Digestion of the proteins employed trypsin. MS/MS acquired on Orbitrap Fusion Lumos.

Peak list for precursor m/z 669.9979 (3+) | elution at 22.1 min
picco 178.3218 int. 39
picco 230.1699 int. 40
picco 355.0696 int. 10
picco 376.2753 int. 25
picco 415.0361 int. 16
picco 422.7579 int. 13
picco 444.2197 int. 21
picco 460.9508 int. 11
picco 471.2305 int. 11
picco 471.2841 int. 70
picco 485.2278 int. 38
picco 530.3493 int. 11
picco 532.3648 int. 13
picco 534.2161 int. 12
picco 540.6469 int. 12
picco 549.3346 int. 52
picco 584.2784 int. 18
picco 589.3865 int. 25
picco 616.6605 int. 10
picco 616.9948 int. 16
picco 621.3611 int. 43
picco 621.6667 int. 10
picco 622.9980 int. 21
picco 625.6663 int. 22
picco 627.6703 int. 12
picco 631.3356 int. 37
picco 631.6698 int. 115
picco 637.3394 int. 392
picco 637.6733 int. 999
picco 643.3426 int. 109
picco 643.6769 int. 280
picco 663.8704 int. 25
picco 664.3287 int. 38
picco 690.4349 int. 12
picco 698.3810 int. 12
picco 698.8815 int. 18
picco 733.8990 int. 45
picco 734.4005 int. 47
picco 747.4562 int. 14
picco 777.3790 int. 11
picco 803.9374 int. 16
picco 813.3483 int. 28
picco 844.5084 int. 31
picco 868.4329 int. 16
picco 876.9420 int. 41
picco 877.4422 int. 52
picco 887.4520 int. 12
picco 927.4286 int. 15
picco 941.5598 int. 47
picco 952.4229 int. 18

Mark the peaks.
637.3394	precursor-H3PO4 3+
471.2841	y_8 2+
549.3346	y_9 2+
941.5598	y_8
734.4005	y_13-H3PO4 2+ M+1
733.8990	y_13-H3PO4 2+
230.1699	cleaved tag
664.3287	precursor-NH3 3+
485.2278	b_9-H3PO4 2+
844.5084	y_7
813.3483	b_8-H3PO4
376.2753	y_1
589.3865	y_4
663.8704	y_11 2+
444.2197	b_4
698.8815	y_12-H3PO4 2+ M+1
584.2784	b_6-H3PO4
747.4562	y_6
532.3648	y_3
422.7579	y_7 2+
690.4349	y_5
698.3810	y_12-H3PO4 2+
534.2161	b_9 2+

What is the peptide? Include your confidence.
(ac)-SGTRAS(ph)NDRPPGTGGVK(tmt), 0.99

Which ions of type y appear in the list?
y1, y3, y4, y5, y6, y7, y8, y9 and y11.